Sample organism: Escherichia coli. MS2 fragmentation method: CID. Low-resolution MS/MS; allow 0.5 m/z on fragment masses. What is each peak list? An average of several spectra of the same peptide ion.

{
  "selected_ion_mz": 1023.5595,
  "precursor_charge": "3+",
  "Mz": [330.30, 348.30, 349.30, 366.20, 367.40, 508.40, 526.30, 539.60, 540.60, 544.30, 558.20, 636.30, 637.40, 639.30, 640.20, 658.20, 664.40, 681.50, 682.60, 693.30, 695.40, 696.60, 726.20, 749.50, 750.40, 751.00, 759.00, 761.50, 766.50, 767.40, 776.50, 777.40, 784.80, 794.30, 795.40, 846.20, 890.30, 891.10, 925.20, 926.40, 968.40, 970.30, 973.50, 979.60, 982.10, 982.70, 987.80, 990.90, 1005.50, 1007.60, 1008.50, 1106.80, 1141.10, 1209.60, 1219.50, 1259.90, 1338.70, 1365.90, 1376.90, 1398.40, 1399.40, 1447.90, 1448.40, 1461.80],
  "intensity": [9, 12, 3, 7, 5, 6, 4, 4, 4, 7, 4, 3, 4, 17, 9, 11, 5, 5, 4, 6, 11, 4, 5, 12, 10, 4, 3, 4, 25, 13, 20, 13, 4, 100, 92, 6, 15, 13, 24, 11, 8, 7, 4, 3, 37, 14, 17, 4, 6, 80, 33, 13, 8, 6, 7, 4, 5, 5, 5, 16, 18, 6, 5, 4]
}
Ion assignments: 639.30 y5, 726.20 y6, 1007.60 y9, 1106.80 y10, 1376.90 b13, 890.30 b17^2, 982.10 b19^2, 1398.40 b27^2, 640.20 y5 iso1, 1008.50 y9 iso1
Putative peptide: VLALAALHHHVDVASEDALVPLASHLDVR (90%)
Modified residues: none; Chemical formula: C137H222N40O40; Calculated monoisotopic mass: 3067.6567 Da; Source protein: Cytidylate kinase (cmk, P0A6I0); Residues: 42-70; Residues the ladder does not order: V1-V13, A14-D17, A18-L19, P21-A23, H25-D27, V28-R29